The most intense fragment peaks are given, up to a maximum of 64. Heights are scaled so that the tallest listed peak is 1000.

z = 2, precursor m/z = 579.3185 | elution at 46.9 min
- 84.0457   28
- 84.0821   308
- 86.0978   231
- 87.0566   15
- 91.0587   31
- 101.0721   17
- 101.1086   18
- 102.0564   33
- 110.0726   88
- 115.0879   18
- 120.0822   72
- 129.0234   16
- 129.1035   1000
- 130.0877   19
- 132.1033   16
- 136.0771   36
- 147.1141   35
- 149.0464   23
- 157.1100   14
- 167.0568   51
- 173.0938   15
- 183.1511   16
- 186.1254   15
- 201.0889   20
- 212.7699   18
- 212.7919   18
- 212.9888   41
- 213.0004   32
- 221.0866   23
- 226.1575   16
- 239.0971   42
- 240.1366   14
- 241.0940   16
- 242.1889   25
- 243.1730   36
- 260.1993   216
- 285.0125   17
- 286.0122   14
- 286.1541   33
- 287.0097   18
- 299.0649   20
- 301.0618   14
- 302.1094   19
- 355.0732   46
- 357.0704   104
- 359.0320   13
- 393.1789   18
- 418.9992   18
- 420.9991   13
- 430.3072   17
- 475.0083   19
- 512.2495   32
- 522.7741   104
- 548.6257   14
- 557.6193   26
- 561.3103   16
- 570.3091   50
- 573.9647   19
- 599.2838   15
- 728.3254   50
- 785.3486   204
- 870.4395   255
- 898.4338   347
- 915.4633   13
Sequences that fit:
1) REPESEGIKL (99%)
Monoisotopic mass: 1156.6088 Da
Mass error: +11.8 ppm
Intensity explained: 46%
Bonds covered: 7 of 9
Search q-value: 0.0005
Protein: Selenocysteine insertion sequence-binding protein 2 (SECISBP2, Q96T21)
Position in protein: 7-16
Fragment matches: y1 132.1033 | y2 260.1993 | y4 430.3072 | b2 286.1541 | b4 512.2495 | b5 599.2838 | b6 728.3254 | b7 785.3486 | b7(2+) 393.1789 | b8 898.4338 | y2-H2O 242.1889 | y2-NH3 243.1730 | a8 870.4395 | parent-H2O(2+) 570.3091 | immonium E-H2O 84.0457 | immonium K-NH3 84.0821 | immonium L/I 86.0978 | immonium K 101.1086 | immonium E 102.0564

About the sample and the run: The sample was obtained from Homo sapiens. Sample details: strain: HAP1; material: cultured cells; extract: HLA class I immunopeptides (W6/32 immunoprecipitation). Protease digestion: not performed. Acquired on Q Exactive HF with HCD.